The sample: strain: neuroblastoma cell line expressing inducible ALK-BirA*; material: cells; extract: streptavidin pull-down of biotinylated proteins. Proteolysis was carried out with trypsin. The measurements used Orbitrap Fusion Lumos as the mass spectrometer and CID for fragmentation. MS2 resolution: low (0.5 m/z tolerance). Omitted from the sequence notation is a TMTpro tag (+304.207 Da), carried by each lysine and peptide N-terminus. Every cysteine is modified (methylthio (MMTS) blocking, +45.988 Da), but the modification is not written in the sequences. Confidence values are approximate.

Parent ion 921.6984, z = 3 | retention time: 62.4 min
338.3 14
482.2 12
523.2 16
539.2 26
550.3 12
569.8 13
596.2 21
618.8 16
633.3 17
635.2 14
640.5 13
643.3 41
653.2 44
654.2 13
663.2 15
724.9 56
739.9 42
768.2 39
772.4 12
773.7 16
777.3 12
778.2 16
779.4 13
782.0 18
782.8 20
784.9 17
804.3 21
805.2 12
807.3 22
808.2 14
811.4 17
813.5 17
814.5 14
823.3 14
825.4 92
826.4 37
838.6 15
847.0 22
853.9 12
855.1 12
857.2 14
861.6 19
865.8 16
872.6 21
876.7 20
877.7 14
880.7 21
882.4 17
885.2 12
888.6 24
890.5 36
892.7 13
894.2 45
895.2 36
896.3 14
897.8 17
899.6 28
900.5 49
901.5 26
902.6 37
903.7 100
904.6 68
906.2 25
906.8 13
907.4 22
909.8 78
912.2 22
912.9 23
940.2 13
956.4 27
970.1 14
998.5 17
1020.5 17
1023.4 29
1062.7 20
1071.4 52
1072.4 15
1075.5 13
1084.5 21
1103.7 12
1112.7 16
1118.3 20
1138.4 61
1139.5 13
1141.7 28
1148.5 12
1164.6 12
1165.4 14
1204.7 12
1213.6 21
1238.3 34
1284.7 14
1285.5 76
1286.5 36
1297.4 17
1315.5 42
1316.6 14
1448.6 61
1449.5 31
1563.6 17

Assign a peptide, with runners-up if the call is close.
GGMNDDEDFYDEDMGDGGGGSYR [confident]

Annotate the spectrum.
338.3 [y2]; 482.2 [y4]; 539.2 [y5]; 550.3 [b3]; 596.2 [y6]; 653.2 [y7]; 654.2 [y7 13C]; 724.9 [b10(2+)]; 739.9 [y14(2+)]; 768.2 [y8]; 807.3 [y9-18]; 808.2 [y9-18 13C]; 813.5 [y15(2+)]; 825.4 [y9]; 826.4 [y9 13C]; 847.0 [b12(2+)]; 956.4 [y10]; 970.1 [b14(2+)]; 998.5 [b15(2+)]; 1023.4 [b7]; 1071.4 [y11]; 1072.4 [y11 13C]; 1075.5 [b17-18(2+)]; 1084.5 [b17(2+)]; 1138.4 [b8]; 1139.5 [b8 13C]; 1213.6 [b21(2+)]; 1285.5 [b9]; 1286.5 [b9 13C]; 1315.5 [y13]; 1316.6 [y13 13C]; 1448.6 [b10]; 1449.5 [b10 13C]; 1563.6 [b11]